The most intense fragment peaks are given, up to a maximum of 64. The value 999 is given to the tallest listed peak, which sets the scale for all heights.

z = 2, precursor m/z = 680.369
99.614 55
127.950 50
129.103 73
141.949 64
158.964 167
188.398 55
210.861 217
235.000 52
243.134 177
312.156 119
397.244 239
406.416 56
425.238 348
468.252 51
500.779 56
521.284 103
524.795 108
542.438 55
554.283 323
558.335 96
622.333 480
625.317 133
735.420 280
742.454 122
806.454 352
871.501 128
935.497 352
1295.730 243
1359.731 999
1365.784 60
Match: (pyro)-QSIIEAITAM(ox)RK
Conf.: high, 99%
Next best: none in contention
Intensity explained: 80%; Backbone bonds with an ion: 6 of 11; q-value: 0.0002; Taxon: Candidatus Nitrosocaldus; Measured neutral mass: 1358.723 Da; Order taken from the database: Q1-I3, A9-K12
Ion assignments:
parent: 1359.731
y5: 622.333
y7: 806.454
y8: 935.497
b4: 425.238
b5: 554.283
y6: 735.420
a4: 397.244
int. IE: 243.134
b6: 625.317
y8-CH4SO: 871.501
y7-CH4SO: 742.454
b3: 312.156
y9^2: 524.795
y4: 521.284
y5-CH4SO: 558.335
y1-H2O: 129.103
y8^2: 468.252

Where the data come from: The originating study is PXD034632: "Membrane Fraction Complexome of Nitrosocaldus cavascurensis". The sample was prepared from Candidatus Nitrosocaldus cavascurensis. Recorded for this sample: material: cell membrane fraction; medium: freshwater medium with 1 mM ammonium chloride and 1 mM pyruvate; setting: bioreactor batch culture at 68 °C, pH 7.0; extract: n-dodecyl-beta-D-maltoside solubilized membrane proteins, blue-native PAGE gel bands. Enzymatic digestion was performed using trypsin. The instrument in this experiment was Q Exactive HF. Peaks come from MaxQuant's processed lists, in which most multiply charged fragments are given as 1+.